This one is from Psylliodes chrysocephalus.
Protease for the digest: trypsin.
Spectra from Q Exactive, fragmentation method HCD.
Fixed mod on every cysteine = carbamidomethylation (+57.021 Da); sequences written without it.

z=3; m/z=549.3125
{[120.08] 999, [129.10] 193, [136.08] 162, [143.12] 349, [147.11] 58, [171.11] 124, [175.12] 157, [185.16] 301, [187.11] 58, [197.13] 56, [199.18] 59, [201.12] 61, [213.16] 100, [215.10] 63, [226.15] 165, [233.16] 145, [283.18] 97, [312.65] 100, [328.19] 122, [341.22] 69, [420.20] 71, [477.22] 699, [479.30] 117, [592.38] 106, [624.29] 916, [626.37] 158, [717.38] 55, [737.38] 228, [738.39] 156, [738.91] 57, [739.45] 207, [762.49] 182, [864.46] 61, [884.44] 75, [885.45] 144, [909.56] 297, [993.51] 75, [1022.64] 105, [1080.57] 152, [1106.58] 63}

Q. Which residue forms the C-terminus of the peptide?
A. R, arginine.

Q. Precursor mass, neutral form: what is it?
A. The neutral mass is 1644.916 Da, from (m/z − 1.00728) × 3.

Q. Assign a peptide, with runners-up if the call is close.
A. GILGPKPVFLFGNMR 99%

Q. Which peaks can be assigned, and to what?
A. 120.08 is F immonium, 143.12 is a2, 171.11 is b2, 175.12 is y1, 197.13 is PV internal, 226.15 is PK internal, 283.18 is GPK internal, 312.65 is y5 2+, 341.22 is b4, 420.20 is y3, 477.22 is y4, 624.29 is y5, 737.38 is y6, 762.49 is b8, 884.44 is y7, 909.56 is b9, 1022.64 is b10, 1080.57 is y9

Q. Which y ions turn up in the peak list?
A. y1, y3, y4, y5, y6, y7 and y9.

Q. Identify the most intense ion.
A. The ion at m/z 120.08 is F immonium, corresponding to the immonium ion of phenylalanine.

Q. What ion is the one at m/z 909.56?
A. What appears at m/z 909.56 is b9, namely the first 9 residues (GILGPKPVF), charge 1+.

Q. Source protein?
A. Cytochrome P450 (PSYICH_LOCUS1106, A0A9P0CIJ0), residues 37 to 51.